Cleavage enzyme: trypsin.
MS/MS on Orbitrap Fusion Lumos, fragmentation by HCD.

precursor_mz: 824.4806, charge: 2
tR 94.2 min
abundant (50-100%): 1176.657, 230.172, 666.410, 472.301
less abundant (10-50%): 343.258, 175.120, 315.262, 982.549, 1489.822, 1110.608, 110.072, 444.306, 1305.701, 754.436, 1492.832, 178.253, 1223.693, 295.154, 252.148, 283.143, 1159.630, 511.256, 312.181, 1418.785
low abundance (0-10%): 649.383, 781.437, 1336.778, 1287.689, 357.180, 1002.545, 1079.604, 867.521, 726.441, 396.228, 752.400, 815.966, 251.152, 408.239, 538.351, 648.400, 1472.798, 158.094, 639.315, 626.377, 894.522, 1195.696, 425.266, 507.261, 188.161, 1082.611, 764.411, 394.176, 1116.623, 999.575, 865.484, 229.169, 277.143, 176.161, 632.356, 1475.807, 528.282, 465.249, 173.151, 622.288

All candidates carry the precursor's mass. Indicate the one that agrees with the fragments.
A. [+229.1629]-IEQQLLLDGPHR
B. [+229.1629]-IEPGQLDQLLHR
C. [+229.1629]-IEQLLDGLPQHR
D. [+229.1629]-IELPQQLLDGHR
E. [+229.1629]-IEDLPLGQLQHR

Candidate B. The number of matched b and y ions is 7 for A, 19 for B, 7 for C, 7 for D and 7 for E.

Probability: 99%
Ion assignments:
110.07  imm H
158.09  y1-NH3
175.12  y1
230.17  tag ion
251.15  int(LH)
283.14  int(PGQ)
295.15  y2-NH3
312.18  y2
315.26  a1
343.26  b1
357.18  int(QLD)
396.23  int(PGQL)
408.24  y3-NH3
425.27  y3
444.31  a2
472.30  b2
511.26  int(PGQLD)
538.35  y4
626.38  b4
639.32  int(PGQLDQ)
649.38  y5-NH3
666.41  y5
726.44  a5
754.44  b5
764.41  y6-NH3
781.44  y6
815.97  precursor-NH3++
867.52  b6
894.52  y7
982.55  b7
1079.60  y9
1082.61  a8
1110.61  b8
1159.63  y10-NH3
1176.66  y10
1195.70  a9
1223.69  b9
1287.69  y11-H2O
1305.70  y11
1336.78  b10